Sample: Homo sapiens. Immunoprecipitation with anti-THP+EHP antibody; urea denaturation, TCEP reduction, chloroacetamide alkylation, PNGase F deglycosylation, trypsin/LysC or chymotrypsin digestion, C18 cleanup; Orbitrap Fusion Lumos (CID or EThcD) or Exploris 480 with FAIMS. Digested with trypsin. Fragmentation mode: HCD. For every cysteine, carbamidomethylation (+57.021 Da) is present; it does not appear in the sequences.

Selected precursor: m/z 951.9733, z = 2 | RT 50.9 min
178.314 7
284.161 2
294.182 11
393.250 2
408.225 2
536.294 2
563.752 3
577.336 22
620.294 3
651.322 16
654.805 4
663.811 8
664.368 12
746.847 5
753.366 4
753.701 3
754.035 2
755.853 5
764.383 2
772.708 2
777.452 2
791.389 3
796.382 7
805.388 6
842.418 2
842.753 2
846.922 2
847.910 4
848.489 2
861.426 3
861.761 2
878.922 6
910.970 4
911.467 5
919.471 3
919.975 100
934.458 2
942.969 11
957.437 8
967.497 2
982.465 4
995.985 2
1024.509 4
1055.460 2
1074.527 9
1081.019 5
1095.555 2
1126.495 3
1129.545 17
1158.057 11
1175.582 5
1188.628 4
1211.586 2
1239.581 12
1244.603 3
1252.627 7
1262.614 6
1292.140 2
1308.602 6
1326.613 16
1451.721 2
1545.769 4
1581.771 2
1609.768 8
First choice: HRLEDM[+15.9949]EQALSPSVFK
Confidence: confident
Mods: oxidation on M6 | Elemental formula: C82H131N23O27S | Theoretical neutral mass: 1901.9305 Da | Error: +0.8 ppm | Matched intensity: 71% | Bonds covered: 9 of 15 | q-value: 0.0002
Assigned peaks:
919.98	parent-CH4SO(2+)
577.34	y5
1326.61	b11
651.32	b5
664.37	y6
1239.58	b10
294.18	y2
942.97	parent-H2O(2+)
1609.77	b14
663.81	b11(2+)
1252.63	y11
796.38	b14-H2O(2+)
1308.60	b11-H2O
805.39	b14(2+)
1262.61	b11-CH4SO
878.92	b15(2+)
746.85	b13-H2O(2+)
755.85	b13(2+)
1175.58	b10-CH4SO
654.81	b11-H2O(2+)
1188.63	y11-CH4SO
1545.77	b14-CH4SO
1126.50	b9
620.29	b10(2+)
563.75	b9(2+)
848.49	y8
536.29	b4
1581.77	a14
393.25	y3
1055.46	b8
777.45	y7
284.16	PSV internal
1211.59	a10